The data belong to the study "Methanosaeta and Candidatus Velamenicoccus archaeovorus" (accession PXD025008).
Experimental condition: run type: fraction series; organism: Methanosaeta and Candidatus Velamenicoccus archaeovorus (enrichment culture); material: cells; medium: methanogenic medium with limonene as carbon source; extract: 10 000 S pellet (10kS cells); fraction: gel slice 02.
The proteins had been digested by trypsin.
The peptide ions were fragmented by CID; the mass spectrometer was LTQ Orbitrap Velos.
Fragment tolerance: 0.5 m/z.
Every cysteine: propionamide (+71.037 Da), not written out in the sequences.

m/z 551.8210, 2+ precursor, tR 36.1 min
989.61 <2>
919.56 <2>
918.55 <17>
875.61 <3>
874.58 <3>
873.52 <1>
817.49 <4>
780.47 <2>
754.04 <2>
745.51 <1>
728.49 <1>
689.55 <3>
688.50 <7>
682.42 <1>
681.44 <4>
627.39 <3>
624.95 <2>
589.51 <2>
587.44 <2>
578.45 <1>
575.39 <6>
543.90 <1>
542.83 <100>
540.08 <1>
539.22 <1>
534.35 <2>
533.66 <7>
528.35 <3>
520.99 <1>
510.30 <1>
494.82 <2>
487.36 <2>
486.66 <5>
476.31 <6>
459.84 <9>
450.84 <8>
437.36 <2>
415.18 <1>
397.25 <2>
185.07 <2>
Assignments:
mz,ion
476.31,y4
575.39,y5 +V
688.50,y6 +L
817.49,y7 +E
918.55,y8 +T
459.84,y8++
989.61,y9 +A
528.35,b5
627.39,b6 +V
450.84,y8-H2O++
542.83,parent-H2O++
689.55,y6 iso1
919.56,y8 iso1
Top hit: IATELVEVTK (prob. 99%)
Modified residues: none | Calculated mass: 1101.6281 Da | Intensity explained: 75% | Backbone bonds with an ion: 6 of 9 | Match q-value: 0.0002 | Measured neutral mass: 1101.627 Da | Stretches of unproven order: E7-K10